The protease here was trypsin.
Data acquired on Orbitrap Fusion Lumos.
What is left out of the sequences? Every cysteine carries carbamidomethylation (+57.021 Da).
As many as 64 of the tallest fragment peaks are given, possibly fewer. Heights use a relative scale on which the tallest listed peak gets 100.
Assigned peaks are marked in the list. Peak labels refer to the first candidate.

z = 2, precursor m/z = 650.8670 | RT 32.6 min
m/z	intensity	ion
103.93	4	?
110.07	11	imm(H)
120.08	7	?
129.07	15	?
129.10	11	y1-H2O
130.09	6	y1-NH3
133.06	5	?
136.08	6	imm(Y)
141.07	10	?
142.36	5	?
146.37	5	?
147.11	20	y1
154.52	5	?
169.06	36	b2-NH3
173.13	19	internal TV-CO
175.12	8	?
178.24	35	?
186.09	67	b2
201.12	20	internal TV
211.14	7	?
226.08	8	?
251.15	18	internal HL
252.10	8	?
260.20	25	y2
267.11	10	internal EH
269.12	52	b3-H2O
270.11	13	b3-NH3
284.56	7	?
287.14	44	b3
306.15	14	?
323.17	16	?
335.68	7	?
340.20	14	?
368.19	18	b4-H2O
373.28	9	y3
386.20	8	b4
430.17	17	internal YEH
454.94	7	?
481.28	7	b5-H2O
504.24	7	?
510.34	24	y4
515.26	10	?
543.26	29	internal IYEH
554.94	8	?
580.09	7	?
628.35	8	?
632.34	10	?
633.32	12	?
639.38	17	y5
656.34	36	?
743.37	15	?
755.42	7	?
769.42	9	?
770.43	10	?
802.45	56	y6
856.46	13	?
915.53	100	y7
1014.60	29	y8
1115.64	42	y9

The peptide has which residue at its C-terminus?
Lysine (K).

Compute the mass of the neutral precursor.
1299.719 Da, which is the difference m/z − 1.00728 multiplied by 2.

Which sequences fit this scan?
GQTVIYEHLLK
Confidence: 0.99

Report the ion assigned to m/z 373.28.
For m/z 373.28, the assignment is y3: the last 3 residues (LLK), charge 1+.

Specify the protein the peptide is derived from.
Uncharacterized protein (CTM46_05055, A0A2D3LJW3), residues 32 to 42 (shared; other genes: 13).